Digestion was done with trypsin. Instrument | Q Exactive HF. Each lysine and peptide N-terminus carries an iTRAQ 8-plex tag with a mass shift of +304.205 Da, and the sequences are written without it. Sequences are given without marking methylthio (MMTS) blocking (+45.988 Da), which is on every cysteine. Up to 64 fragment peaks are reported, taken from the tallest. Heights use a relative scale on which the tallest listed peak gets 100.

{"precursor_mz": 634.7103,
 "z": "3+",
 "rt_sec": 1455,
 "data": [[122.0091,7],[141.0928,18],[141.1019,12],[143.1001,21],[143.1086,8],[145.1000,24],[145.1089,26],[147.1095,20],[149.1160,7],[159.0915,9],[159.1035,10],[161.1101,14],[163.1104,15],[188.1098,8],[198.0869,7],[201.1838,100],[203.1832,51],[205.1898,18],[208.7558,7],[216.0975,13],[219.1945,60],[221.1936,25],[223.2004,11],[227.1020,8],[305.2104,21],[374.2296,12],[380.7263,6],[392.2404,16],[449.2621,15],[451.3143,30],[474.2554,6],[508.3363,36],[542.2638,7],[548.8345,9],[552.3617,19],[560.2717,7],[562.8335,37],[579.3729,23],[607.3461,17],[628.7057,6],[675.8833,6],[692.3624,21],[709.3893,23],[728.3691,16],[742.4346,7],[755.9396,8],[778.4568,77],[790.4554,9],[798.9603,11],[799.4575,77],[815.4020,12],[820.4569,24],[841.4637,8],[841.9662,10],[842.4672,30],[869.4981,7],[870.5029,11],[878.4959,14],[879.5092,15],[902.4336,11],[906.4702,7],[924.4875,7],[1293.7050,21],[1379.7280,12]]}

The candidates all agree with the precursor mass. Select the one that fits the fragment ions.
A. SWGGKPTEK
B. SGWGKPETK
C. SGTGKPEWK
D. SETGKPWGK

Answer: B
Matching b and y ions: 6 for A, 9 for B, 5 for C and 4 for D.

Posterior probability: 99%
Peaks accounted for: y1 (451.3143), y2 (552.3617), y4 (778.4568), y8^2 (755.9396), b1 (392.2404), b2 (449.2621), b4 (692.3624), b5^2 (562.8335), b7^2 (675.8833), y4-18^2 (380.7263), a3 (607.3461), prec-18^3 (628.7057), imm W (159.0915), cleaved tag (305.2104)